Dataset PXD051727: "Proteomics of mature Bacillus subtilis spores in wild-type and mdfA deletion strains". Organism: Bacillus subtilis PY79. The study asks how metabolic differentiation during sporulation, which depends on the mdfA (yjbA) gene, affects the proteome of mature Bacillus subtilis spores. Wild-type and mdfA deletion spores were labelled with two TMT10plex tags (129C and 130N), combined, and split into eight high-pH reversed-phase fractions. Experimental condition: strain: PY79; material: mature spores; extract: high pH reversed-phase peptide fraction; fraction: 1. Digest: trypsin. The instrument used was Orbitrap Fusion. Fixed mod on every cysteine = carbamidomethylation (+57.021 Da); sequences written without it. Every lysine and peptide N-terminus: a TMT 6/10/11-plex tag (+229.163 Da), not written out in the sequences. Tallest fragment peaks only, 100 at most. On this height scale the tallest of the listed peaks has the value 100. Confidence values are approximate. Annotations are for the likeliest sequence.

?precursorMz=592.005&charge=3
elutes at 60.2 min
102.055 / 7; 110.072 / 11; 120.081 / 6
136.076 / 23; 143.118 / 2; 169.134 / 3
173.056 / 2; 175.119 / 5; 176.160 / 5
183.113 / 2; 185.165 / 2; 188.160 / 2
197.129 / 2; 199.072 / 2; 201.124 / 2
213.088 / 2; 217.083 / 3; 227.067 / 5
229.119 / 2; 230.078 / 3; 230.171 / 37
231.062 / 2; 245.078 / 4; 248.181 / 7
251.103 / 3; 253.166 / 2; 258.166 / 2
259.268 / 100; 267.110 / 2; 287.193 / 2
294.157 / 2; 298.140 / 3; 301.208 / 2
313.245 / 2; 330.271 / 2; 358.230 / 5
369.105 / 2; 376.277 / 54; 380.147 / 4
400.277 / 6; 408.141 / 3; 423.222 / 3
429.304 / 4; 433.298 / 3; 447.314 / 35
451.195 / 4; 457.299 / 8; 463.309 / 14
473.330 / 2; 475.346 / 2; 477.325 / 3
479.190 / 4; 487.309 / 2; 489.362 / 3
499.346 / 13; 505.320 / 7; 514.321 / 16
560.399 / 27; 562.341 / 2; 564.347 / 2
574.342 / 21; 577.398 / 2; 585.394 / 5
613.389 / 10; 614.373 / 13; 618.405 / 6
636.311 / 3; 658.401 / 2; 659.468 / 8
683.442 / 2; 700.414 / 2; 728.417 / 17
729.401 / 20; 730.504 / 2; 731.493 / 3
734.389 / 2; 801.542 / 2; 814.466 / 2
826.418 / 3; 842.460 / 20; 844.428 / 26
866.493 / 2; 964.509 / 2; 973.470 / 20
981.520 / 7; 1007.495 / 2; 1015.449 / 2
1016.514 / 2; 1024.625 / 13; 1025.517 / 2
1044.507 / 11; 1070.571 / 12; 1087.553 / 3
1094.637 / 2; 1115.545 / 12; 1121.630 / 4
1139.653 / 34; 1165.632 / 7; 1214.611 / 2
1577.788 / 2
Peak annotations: 376.277: y1 | 447.314: y2 | 560.399: y3 | 659.468: y4 | 730.504: y5 | 801.542: y6 | 287.193: b1 | 400.277: b2 | 499.346: b3 | 614.373: b4 | 729.401: b5 | 844.428: b6 | 973.470: b7 | 1044.507: b8 | 1115.545: b9 | 1214.611: b10 | 429.304: y2-H2O | 826.418: b6-H2O | 1016.514: a8 | 1087.553: a9 | 102.055: E immonium | 230.171: whole tag
Plausible peptides:
- GLVDDN(+0.98)EAAVIAK: 0.99
PTMs: deamidation on N6 | Bond coverage: 12 of 12 | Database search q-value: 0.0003 | Protein's organism: Bacillus subtilis | Measured neutral mass: 1772.993 Da | Stretches of unproven order: none